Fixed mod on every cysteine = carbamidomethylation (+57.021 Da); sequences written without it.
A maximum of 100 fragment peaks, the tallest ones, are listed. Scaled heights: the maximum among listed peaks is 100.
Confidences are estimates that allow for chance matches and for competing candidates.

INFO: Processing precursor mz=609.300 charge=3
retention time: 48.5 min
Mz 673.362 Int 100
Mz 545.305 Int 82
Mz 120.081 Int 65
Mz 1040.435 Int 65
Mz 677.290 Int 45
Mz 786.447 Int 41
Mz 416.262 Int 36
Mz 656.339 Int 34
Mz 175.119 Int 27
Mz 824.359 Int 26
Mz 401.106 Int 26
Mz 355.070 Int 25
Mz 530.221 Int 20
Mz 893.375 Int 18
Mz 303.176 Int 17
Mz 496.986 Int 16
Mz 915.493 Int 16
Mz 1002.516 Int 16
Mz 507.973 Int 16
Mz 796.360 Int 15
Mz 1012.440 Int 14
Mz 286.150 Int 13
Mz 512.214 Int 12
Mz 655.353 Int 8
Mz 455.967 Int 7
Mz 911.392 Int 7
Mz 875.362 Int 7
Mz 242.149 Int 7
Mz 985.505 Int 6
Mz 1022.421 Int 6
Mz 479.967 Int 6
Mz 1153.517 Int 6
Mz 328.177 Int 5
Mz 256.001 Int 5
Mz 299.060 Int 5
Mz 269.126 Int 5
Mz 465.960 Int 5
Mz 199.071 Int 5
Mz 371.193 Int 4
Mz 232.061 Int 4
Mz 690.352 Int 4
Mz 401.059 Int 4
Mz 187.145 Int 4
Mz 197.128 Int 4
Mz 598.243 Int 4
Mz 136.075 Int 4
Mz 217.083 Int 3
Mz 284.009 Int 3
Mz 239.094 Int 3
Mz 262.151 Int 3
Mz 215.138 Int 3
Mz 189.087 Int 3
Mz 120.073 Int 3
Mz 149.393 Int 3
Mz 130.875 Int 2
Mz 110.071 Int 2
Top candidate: ERDQ(deam)FFSELQEIQR - 90%
PTMs: deamidation on Q4
Formula: C79H120N22O28
Bond coverage: 11 of 13
Protein match: Translin-associated factor X-interacting protein 1 (TSNAXIP1, Q2TAA8)
Protein positions: 302-315
Taxon: Homo sapiens
Measured neutral mass: 1824.878 Da
Fragment ions: y(1) = 175.119; y(2) = 303.176; y(3) = 416.262; y(4) = 545.305; y(5) = 673.362; y(6) = 786.447; y(7) = 915.493; y(8) = 1002.516; b(2) = 286.150; b(4) = 530.221; b(5) = 677.290; b(6) = 824.359; b(7) = 911.392; b(8) = 1040.435; b(9) = 1153.517; y(5)-H2O = 655.353; y(5)-NH3 = 656.339; y(5)-H2O(2+) = 328.177; y(8)-NH3 = 985.505; b(2)-NH3 = 269.126; b(4)-H2O = 512.214; b(7)-H2O = 893.375; b(8)-H2O = 1022.421; a(6) = 796.360; a(8) = 1012.440; int. SE-CO = 189.087; int. SE-H2O = 199.071; int. SE = 217.083; int. LQ = 242.149; int. ELQ = 371.193; imm(F) = 120.081

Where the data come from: Organism of origin: Homo sapiens. Protease for the digest: trypsin. Fragmentation type: HCD.